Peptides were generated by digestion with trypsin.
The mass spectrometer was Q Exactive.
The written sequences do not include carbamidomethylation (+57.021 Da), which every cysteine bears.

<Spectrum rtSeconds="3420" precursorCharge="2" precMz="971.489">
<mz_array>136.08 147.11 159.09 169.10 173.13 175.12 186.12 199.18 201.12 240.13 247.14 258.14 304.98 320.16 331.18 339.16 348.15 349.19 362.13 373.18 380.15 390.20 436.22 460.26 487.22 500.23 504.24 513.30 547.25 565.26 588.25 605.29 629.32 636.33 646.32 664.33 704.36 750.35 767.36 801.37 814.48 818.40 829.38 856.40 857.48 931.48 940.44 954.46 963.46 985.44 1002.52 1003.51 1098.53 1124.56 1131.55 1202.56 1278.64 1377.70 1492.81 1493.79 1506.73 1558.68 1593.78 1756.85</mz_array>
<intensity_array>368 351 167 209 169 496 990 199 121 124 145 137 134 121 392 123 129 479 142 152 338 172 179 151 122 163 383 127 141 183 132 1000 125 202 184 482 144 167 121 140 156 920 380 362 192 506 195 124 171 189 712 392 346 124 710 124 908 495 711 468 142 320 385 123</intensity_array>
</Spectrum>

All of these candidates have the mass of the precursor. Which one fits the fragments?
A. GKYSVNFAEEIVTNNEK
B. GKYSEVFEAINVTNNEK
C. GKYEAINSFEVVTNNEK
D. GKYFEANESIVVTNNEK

Final answer: B, GKYSEVFEAINVTNNEK. The number of matched b and y ions is 11 for A, 21 for B, 9 for C and 9 for D.

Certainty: 0.90
Marked peaks: 147.11 is y1, 390.20 is y3, 504.24 is y4, 605.29 is y5, 704.36 is y6, 818.40 is y7, 931.48 is y8, 1002.52 is y9, 1131.55 is y10, 1278.64 is y11, 1377.70 is y12, 1506.73 is y13, 1593.78 is y14, 1756.85 is y15, 186.12 is b2, 349.19 is b3, 436.22 is b4, 565.26 is b5, 664.33 is b6, 940.44 is b8, 1124.56 is b10, 258.14 is y2-H2O, 373.18 is y3-NH3, 487.22 is y4-NH3, 588.25 is y5-NH3, 801.37 is y7-NH3, 169.10 is b2-NH3, 331.18 is b3-H2O, 547.25 is b5-H2O, 646.32 is b6-H2O, 636.33 is a6, 173.13 is int. VT-CO, 201.12 is int. VT, 247.14 is int. VF, 348.15 is int. FEA, 362.13 is int. YSE-H2O, 380.15 is int. YSE, 136.08 is immonium Y